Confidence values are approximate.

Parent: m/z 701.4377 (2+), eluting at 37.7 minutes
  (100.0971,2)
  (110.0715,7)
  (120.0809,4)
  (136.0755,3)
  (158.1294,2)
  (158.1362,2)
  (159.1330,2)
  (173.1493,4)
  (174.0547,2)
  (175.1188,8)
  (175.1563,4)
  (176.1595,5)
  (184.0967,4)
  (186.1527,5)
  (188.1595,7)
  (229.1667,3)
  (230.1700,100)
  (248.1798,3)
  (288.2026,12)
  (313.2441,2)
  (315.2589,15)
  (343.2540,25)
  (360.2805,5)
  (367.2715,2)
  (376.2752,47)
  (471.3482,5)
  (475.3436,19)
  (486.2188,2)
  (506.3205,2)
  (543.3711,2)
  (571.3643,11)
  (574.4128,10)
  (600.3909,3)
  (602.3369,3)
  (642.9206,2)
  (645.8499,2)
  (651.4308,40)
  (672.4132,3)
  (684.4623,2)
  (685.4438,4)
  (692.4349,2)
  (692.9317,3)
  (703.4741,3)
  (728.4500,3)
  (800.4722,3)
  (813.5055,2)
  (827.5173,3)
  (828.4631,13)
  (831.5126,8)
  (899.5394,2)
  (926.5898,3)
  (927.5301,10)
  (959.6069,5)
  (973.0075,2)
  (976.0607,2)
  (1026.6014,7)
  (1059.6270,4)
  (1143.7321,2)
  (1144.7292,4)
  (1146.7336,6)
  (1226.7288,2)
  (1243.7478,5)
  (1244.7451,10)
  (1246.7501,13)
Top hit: [TMT6plex]-LK[Succinyl]EQVVK[TMT6plex]
Certainty: 0.90
Theoretical neutral mass: 1400.8645 Da; Precursor error: -2.6 ppm; Source protein: Aldo-keto reductase family 1 member B1 (Akr1b1, P45376); Protein positions: 63-69; Organism: Mus musculus; Order taken from the database: E3-Q4
Peak identities:
  230.1700 whole tag
  315.2589 a1+
  343.2540 b1+
  376.2752 y1+
  475.3436 y2+
  486.2188 internal K[Succinyl]EQ
  543.3711 a2+
  571.3643 b2+
  574.4128 y3+
  672.4132 a3+
  684.4623 y4-H2O+
  685.4438 y4-NH3+
  692.4349 precursor-H2O++
  692.9317 precursor-NH3++
  800.4722 a4+
  813.5055 y5-H2O+
  828.4631 b4+
  831.5126 y5+
  899.5394 a5+
  927.5301 b5+
  1026.6014 b6+
  1059.6270 y6+

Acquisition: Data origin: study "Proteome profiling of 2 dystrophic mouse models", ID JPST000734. Sampled organism(s): Mus musculus. Sample details: strain: C57BL/6 background; material: tibialis anterior muscle; health: mixed: healthy and Duchenne muscular dystrophy models; multiplexed genotypes: wild type, mdx, mdx52 (3 mice each); fraction: IEF fraction 51. The sample was digested using trypsin. The fragmentation method was HCD, and the measurements were made on Q Exactive.